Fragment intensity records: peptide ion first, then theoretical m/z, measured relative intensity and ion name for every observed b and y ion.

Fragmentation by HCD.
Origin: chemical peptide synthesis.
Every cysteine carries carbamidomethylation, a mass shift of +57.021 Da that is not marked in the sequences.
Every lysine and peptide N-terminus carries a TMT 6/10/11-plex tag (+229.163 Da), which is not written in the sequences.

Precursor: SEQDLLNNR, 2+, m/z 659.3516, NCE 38
175.119   36% (y1)
289.162   9% (y2)
317.202   17% (b1)
403.205   8% (y3)
446.245   21% (b2)
516.289   7% (y4)
574.303   10% (b3)
629.373   79% (y5)
689.330   100% (b4)
744.400   6% (y6)
802.414   34% (b5)
872.458   9% (y7)
915.498   15% (b6)
1001.501   6% (y8)
1029.541   7% (b7)
1143.584   8% (b8)

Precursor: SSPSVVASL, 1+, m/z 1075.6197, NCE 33
219.134   2% (y2)
317.202   30% (b1)
389.239   1% (y4)
404.234   71% (b2)
501.287   2% (b3)
588.319   49% (b4)
672.393   8% (y7)
687.387   100% (b5)
759.425   2% (y8)
786.456   82% (b6)
857.493   47% (b7)
944.525   19% (b8)

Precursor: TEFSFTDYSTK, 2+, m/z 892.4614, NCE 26
331.218   25% (b1)
376.276   25% (y1)
460.260   50% (b2)
477.323   12% (y2)
564.355   25% (y3)
607.329   25% (b3)
694.361   25% (b4)
727.419   100% (y4)
841.429   12% (b5)
842.446   25% (y5)
942.477   12% (b6)
943.493   38% (y6)
1057.504   88% (b7)
1090.562   12% (y7)
1177.594   25% (y8)
1220.567   12% (b8)
1324.662   25% (y9)

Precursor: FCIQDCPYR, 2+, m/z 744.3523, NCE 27
175.119   14% (y1)
377.239   13% (b1)
435.235   8% (y3)
537.269   7% (b2)
595.266   100% (y4)
650.353   6% (b3)
710.293   2% (y5)
778.412   5% (b4)
838.351   3% (y6)
893.439   53% (b5)
951.435   2% (y7)
1053.469   7% (b6)
1111.466   5% (y8)
1313.586   2% (b8)

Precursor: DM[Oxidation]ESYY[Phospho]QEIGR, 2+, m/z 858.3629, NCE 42
175.119   87% (y1)
232.140   71% (y2)
345.197   100% (b1)
345.224   43% (y3)
474.267   15% (y4)
492.233   4% (b2)
602.326   14% (y5)
621.275   8% (b3)
708.307   11% (b4)
845.355   8% (y6)
871.370   22% (b5)
1008.419   18% (y7)
1095.451   25% (y8)
1114.400   5% (b6)
1224.493   6% (y9)

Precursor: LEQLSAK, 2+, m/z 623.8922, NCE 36
343.254   68% (b1)
376.276   58% (y1)
447.313   47% (y2)
472.297   84% (b2)
534.345   100% (y3)
600.355   89% (b3)
647.429   53% (y4)
713.440   47% (b4)
775.488   47% (y5)
800.472   37% (b5)
871.509   21% (b6)
904.530   74% (y6)

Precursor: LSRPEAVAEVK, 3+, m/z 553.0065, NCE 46
293.697   12% (b3(2+))
342.224   6% (b4(2+))
343.254   47% (b1)
376.276   100% (y1)
406.745   46% (b5(2+))
430.286   22% (b2)
442.264   14% (b6(2+))
475.344   63% (y2)
491.798   17% (b7(2+))
527.316   24% (b8(2+))
536.316   3% (y8(2+))
586.387   19% (b3)
591.838   34% (b9(2+))
604.387   32% (y3)
657.883   2% (y10(2+))
675.424   58% (y4)
774.492   12% (y5)
812.483   17% (b5)
845.529   9% (y6)
883.520   16% (b6)
974.572   3% (y7)
982.588   7% (b7)
1053.625   10% (b8)
1071.625   11% (y8)
1182.668   17% (b9)

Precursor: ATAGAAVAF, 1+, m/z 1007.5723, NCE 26
301.207   7% (b1)
402.255   9% (b2)
473.292   14% (b3)
530.314   11% (b4)
601.351   34% (b5)
672.388   67% (b6)
707.372   1% (y8)
771.456   100% (b7)
842.493   64% (b8)

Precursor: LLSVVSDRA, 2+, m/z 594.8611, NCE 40
246.156   100% (y2)
343.254   71% (b1)
361.183   4% (y3)
448.215   8% (y4)
456.338   35% (b2)
543.370   67% (b3)
547.283   8% (y5)
550.337   18% (b8(2+))
642.439   65% (b4)
646.352   6% (y6)
733.384   26% (y7)
741.507   30% (b5)
828.539   6% (b6)
846.468   34% (y8)
943.566   31% (b7)

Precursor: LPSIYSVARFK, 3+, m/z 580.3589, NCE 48
340.226   2% (y3(2+))
343.254   100% (b1)
375.745   3% (y4(2+))
376.276   48% (y1)
425.279   3% (y5(2+))
440.307   6% (b2)
468.795   4% (y6(2+))
523.344   45% (y2)
527.339   52% (b3)
550.327   5% (y7(2+))
606.869   3% (y8(2+))
608.866   1% (b9(2+))
640.423   37% (b4)
650.385   4% (y9(2+))
679.445   2% (y3)
698.911   30% (y10(2+))
750.482   4% (y4)
803.486   9% (b5)
849.551   3% (y5)
890.518   8% (b6)
936.583   8% (y6)
1099.646   9% (y7)
1212.730   3% (y8)
1299.762   6% (y9)
1396.815   3% (y10)